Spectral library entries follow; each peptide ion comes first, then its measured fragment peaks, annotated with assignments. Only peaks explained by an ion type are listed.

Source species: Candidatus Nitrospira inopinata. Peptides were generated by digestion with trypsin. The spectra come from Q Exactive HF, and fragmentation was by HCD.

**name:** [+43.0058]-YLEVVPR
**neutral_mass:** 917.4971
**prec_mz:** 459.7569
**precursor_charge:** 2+
70.066=52 (imm. P);72.082=150 (imm. V);86.097=452 (imm. L/I);102.055=53 (imm. E);112.088=19 (imm. R-NH3);136.076=882 (imm. Y);175.119=182 (y1);179.082=1000 (a1);197.129=18 (internal VP);201.124=26 (internal EV-CO);
207.077=749 (b1);215.139=77 (internal LE-CO);229.118=44 (internal EV);243.134=136 (internal LE);255.145=273 (y2-NH3);272.172=338 (y2);320.161=176 (b2);342.203=44 (internal LEV);354.214=30 (y3-NH3);371.241=292 (y3);
449.203=66 (b3);470.309=687 (y4);581.341=134 (y5-H2O);599.352=988 (y5);712.436=372 (y6)
Confidence: 90%

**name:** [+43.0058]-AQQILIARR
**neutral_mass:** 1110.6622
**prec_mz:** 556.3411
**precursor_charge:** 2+
84.045=161 (imm. Q-NH3);86.097=1000 (imm. L/I);101.072=309 (imm. Q);112.087=154 (imm. R-NH3);115.051=133 (b1);175.119=735 (y1);243.109=209 (b2);354.141=75 (b3-NH3);371.168=170 (b3);385.231=133 (y3-NH3);
435.289=72 (y7²⁺);456.257=110 (a4);484.253=107 (b4);498.317=125 (y4-NH3);547.828=423 (p-NH3²⁺);611.400=243 (y5-NH3);628.425=143 (y5);724.486=122 (y6-NH3);741.509=80 (y6);852.543=111 (y7-NH3);
937.557=79 (b8)
Confidence: 85%

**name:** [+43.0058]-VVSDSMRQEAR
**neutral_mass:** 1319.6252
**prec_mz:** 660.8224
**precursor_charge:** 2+
112.088=37 (imm. R-NH3);115.087=137 (a1);143.082=210 (b1);158.093=47 (y1-NH3);175.119=292 (y1);229.130=34 (y2-NH3);242.150=70 (b2);246.157=478 (y2);439.220=462 (y7²⁺);496.734=33 (y8²⁺);
503.258=46 (y4);589.784=31 (y10²⁺);642.335=40 (y5-NH3);651.814=56 (p-H2O²⁺);652.308=1000 (p-NH3²⁺);773.373=21 (y6-NH3);860.406=72 (y7-NH3);975.433=54 (y8-NH3);1047.490=36 (a9);1058.457=81 (b9-NH3);
1062.463=177 (y9-NH3);1075.486=143 (b9);1118.532=30 (a10);1146.526=33 (b10);1161.535=73 (y10-NH3)
Confidence: 90%